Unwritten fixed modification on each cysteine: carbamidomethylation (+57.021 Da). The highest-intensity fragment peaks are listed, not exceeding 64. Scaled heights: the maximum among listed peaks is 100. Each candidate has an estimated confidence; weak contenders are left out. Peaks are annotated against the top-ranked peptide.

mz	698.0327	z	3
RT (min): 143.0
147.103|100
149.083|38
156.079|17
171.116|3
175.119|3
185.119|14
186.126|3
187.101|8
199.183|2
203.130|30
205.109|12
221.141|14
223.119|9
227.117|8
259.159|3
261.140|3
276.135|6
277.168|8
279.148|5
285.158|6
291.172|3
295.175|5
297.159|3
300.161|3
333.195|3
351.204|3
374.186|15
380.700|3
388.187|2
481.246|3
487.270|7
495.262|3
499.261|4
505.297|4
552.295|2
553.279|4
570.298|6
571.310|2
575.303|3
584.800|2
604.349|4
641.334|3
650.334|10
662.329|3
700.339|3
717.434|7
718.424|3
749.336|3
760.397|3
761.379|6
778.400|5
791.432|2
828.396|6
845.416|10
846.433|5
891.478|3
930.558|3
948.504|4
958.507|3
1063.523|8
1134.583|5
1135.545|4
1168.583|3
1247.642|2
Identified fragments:
156.08 y1 +H
227.12 y2 +A
374.19 y3 +F
487.27 y4 +I
650.33 y5 +Y
778.40 y6 +Q
891.48 y7 +L
948.50 y8 +G
1063.52 y9 +D
1134.58 y10 +A
1247.64 y11 +L
171.12 b2 +LG
285.16 b3 +N
499.26 b5 +VD
570.30 b6 +A
845.42 b8 +FQ
958.51 b9 +L
761.38 y6-NH3
481.25 b5-H2O
700.34 b7-NH3
828.40 b8-NH3
495.26 YIFA internal
Suggested sequence: LGNVDAFQLADGLQYIFAH
Estimated confidence: 0.99
Lower-ranked matches: none close
Mods: none; Elemental formula: C97H142N24O28; Calculated mass: 2091.0425 Da; Precursor error: +16.1 ppm; Explained intensity: 28%; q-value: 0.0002; Source protein: Pre-mRNA-processing-splicing factor 8 (PRPF8, Q6P2Q9); Peptide ends: one end was not made by the enzyme; Residues the ladder does not order: L1-G2, V4-D5, F7-Q8

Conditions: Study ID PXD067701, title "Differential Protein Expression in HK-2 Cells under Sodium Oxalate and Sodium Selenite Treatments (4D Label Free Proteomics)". Species sampled: Homo sapiens. Sample details: strain: HK-2; material: cells. Protease used: trypsin. Instrument: Q Exactive (fragmentation by HCD).